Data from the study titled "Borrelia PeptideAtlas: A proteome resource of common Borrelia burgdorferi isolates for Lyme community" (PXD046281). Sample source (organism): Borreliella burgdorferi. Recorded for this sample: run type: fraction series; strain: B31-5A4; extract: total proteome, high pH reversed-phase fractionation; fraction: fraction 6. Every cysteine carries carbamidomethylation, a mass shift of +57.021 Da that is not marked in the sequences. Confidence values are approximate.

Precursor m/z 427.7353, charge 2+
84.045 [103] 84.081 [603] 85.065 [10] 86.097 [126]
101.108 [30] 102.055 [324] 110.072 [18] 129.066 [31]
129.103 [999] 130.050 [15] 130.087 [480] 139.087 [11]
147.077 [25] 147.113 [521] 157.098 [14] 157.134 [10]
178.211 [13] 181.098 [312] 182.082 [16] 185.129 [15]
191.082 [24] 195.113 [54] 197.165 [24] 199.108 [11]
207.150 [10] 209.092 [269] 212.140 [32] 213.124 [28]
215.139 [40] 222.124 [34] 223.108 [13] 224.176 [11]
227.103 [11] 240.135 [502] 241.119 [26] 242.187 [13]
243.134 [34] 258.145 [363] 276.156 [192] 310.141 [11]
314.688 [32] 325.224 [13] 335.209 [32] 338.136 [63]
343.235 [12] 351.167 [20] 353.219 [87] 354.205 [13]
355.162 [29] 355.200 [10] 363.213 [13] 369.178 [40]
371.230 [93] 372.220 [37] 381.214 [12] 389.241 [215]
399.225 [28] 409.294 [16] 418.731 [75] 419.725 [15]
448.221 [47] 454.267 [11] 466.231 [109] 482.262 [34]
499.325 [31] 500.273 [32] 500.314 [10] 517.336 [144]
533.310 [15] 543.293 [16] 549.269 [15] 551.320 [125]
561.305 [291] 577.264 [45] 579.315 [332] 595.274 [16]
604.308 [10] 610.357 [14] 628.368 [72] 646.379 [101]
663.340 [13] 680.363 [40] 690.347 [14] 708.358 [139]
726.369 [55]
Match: [-18.0106]-EPEKLEK [confident]
Modifications: cyclisation to pyroglutamate on the N-terminus | Monoisotopic mass: 853.4545 Da | Error: +1.8 ppm | Precursor neutral mass: 853.456 Da
What each peak is:
m/z 129.103: y1-H2O
m/z 84.081: imm(K-NH3)
m/z 147.113: y1
m/z 130.087: y1-NH3
m/z 258.145: y2-H2O
m/z 579.315: b5
m/z 102.055: imm(E)
m/z 181.098: a2
m/z 561.305: b5-H2O
m/z 209.092: b2
m/z 389.241: y3
m/z 276.156: y2
m/z 517.336: y4
m/z 708.358: b6
m/z 86.097: imm(L/I)
m/z 551.320: a5
m/z 466.231: b4
m/z 84.045: a1
m/z 646.379: y5
m/z 371.230: y3-H2O
m/z 418.731: p-H2O^2+
m/z 628.368: y5-H2O
m/z 338.136: b3
m/z 448.221: b4-H2O
m/z 215.139: internal-LE-CO
m/z 680.363: a6
m/z 372.220: y6^2+
m/z 243.134: internal-LE
m/z 500.273: internal-EKLE
m/z 314.688: y5-H2O^2+
m/z 499.325: y4-H2O
m/z 101.108: imm(K)
m/z 191.082: b2-H2O
m/z 690.347: b6-H2O
m/z 363.213: y6-H2O^2+
m/z 242.187: internal-KL
m/z 199.108: internal-PE-CO
m/z 310.141: a3
m/z 227.103: internal-PE
m/z 500.314: y4-NH3
m/z 355.200: internal-PEK